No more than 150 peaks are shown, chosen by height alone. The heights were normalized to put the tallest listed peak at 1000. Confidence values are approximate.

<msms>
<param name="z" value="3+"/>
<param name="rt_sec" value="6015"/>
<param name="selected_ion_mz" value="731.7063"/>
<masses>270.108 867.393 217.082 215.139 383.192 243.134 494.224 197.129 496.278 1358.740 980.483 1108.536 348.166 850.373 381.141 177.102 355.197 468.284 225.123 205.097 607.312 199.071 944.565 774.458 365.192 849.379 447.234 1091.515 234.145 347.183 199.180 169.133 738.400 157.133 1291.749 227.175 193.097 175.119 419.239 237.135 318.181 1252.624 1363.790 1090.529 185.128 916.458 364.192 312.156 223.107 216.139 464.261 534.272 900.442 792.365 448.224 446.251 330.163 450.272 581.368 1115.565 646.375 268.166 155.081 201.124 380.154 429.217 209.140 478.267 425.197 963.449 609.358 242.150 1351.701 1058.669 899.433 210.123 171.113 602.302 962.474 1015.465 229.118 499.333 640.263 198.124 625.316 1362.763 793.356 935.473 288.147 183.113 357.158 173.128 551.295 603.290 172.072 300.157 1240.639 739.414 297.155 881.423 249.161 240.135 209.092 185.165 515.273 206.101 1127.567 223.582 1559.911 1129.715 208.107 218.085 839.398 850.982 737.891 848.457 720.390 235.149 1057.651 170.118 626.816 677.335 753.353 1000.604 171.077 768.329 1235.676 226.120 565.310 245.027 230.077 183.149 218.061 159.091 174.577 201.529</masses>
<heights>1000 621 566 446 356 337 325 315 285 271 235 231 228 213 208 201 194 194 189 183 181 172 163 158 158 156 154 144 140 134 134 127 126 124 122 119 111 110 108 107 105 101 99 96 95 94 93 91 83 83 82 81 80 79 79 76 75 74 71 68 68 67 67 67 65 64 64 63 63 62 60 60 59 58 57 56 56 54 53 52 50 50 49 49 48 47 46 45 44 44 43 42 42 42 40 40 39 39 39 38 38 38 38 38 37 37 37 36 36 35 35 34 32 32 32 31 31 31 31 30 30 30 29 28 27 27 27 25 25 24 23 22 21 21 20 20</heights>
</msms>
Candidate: QVHVSSGDGIQPGDLLIELES (confidence 0.90)
Modified residues: none; Theoretical neutral mass: 2192.0961 Da; Error: +0.4 ppm; Cleavages seen: 6 of 20; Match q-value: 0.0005; From protein: Pyruvate carboxylase (pyc, A0A0B6AIT7); Residues: 1129-1149; Protein's organism: Priestia megaterium; Neutral mass: 2192.097 Da
What each peak is:
365.192,b3
464.261,b4
551.295,b5
867.393,b9
980.483,b10
1108.536,b11
217.082,y2-H2O
330.163,y3-H2O
210.123,b2-H2O
347.183,b3-H2O
348.166,b3-NH3
446.251,b4-H2O
447.234,b4-NH3
677.335,b7-H2O
792.365,b8-H2O
849.379,b9-H2O
850.373,b9-NH3
425.197,b9-H2O(2+)
962.474,b10-H2O
963.449,b10-NH3
1090.529,b11-H2O
1091.515,b11-NH3
839.398,a9
230.077,GDG internal
270.108,PGD internal
383.192,PGDL internal
496.278,PGDLL internal
609.358,PGDLLI internal
218.085,y2-H2O M+1

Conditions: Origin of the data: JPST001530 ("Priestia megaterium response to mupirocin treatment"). Source species: Priestia megaterium NBRC 15308 = ATCC 14581. Recorded for this sample: strain: NBRC 15308 (ATCC 14581). Digested with trypsin. Mass spectrometer used: Q Exactive.